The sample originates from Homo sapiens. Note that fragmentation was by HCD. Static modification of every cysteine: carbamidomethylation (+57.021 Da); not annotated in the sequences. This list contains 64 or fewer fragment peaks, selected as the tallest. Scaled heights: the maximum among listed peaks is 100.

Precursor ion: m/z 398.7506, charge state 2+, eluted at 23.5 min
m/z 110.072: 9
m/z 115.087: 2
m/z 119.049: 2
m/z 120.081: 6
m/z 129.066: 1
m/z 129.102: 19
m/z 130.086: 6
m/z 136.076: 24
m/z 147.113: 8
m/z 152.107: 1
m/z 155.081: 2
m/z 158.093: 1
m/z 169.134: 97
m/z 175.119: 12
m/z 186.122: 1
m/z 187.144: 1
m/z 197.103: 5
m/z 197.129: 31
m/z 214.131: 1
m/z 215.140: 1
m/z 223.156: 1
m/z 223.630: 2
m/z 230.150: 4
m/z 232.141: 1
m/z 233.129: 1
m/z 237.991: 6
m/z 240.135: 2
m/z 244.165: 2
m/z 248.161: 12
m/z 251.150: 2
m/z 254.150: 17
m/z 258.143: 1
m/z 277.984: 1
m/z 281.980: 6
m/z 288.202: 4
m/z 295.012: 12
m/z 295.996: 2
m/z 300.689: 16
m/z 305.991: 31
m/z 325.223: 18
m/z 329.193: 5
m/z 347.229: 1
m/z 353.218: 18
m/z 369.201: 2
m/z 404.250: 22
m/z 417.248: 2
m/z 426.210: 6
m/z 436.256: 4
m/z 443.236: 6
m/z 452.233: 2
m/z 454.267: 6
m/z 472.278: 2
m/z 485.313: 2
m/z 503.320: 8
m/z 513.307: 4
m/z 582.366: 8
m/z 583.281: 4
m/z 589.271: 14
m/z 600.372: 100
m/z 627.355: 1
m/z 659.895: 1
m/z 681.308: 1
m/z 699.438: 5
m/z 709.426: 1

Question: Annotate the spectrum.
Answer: 147.113: y1 +K; 248.161: y2 +T; 347.229: y3 +V; 404.250: y4 +G; 503.320: y5 +V; 600.372: y6 +P; 300.689: y6^2; 699.438: y7 +V; 197.129: b2 +PV; 129.102: y1-18; 130.086: y1-17; 230.150: y2-18; 485.313: y5-18; 582.366: y6-18; 169.134: a2; 240.135: GVT-18 internal; 254.150: PVG internal; 258.143: GVT internal; 353.218: VPVG internal; 454.267: PVGVT internal

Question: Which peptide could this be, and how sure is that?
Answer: {"PVPVGVTK": "99%"}

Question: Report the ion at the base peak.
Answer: m/z: 600.372 | Ion: y6 | Description: the last 6 residues (PVGVTK), charge 1+